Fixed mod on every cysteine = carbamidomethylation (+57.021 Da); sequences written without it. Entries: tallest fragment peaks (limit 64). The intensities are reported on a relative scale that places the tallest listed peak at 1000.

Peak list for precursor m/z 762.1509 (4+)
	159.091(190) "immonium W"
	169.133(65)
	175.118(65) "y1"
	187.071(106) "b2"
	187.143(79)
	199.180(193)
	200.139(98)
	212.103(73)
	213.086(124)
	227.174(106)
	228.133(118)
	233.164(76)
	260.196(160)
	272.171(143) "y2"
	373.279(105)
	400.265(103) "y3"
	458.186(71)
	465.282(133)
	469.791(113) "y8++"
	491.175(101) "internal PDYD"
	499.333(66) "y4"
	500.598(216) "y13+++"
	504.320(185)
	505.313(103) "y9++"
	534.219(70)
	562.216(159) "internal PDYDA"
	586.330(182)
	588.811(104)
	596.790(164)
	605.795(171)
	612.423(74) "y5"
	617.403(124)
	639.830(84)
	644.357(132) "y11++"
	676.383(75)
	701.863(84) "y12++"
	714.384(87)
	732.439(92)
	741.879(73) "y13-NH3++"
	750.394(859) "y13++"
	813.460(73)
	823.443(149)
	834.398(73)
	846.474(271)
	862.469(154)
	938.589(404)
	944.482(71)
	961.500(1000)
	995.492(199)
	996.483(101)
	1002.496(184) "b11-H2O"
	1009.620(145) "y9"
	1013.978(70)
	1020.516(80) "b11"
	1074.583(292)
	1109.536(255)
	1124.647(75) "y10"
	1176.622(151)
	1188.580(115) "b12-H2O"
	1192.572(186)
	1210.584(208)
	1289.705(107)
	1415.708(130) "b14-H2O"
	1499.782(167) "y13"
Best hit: EGAPTAVSHGLWLNIPDYDAPTQLVKPR
Posterior probability: 90%
Modifications: none; Formula: C138H213N37O41; Monoisotopic mass: 3044.5720 Da; Precursor error: +0.8 ppm; Explained intensity: 35%; Backbone bonds with an ion: 13 of 27; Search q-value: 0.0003; Stretches of unproven order: E1-G2, A3-L11, W12-I15, P21-Q23

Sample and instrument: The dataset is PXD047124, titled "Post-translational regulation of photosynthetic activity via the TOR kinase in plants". The sample is from Nicotiana benthamiana. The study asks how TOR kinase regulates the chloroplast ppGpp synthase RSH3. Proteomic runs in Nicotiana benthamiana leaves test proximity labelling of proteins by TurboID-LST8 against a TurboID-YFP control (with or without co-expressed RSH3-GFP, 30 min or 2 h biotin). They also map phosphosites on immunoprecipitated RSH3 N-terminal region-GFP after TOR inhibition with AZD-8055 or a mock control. Recorded for this sample: material: leaf; treatment: vehicle (DMSO). The proteins were cleaved with trypsin. The peptide ions were fragmented by HCD; the mass spectrometer was Q Exactive.